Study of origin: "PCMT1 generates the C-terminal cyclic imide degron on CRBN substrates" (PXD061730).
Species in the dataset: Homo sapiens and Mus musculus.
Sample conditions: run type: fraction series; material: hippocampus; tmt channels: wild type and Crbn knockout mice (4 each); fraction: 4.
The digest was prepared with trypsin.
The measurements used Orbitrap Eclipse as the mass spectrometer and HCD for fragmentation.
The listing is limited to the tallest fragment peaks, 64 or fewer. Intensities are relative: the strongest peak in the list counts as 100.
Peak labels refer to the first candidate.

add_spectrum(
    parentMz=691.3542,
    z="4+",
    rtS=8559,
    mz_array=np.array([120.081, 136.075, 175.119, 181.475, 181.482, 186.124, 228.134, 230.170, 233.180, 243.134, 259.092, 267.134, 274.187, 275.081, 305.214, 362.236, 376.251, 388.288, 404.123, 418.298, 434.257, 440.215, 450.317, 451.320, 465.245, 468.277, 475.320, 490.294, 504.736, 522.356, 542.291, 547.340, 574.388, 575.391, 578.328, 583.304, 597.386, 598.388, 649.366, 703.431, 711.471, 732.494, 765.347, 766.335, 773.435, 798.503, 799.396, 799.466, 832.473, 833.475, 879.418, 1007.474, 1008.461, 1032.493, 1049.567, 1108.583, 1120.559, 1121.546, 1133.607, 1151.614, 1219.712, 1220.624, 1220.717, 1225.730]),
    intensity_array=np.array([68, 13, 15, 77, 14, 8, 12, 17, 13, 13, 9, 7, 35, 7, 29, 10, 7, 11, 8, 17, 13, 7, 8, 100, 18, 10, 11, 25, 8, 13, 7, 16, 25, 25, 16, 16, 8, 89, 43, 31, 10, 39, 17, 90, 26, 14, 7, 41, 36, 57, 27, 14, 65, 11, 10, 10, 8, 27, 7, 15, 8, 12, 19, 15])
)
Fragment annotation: y1 at 451.320, y2 at 598.388, y3 at 711.471, y4 at 798.503, b1 at 362.236, b4 at 766.335, b5 at 879.418, b6 at 1008.461, b7 at 1121.546, internal-C(cam)NE at 404.123, F immonium at 120.081, tag ion at 305.214
Peptide call: (tmtpro)-GQ(deam)C(cam)DLELINVC(cam)NENSLFK(tmtpro)
Certainty: 50%
Observed mass: 2761.388 Da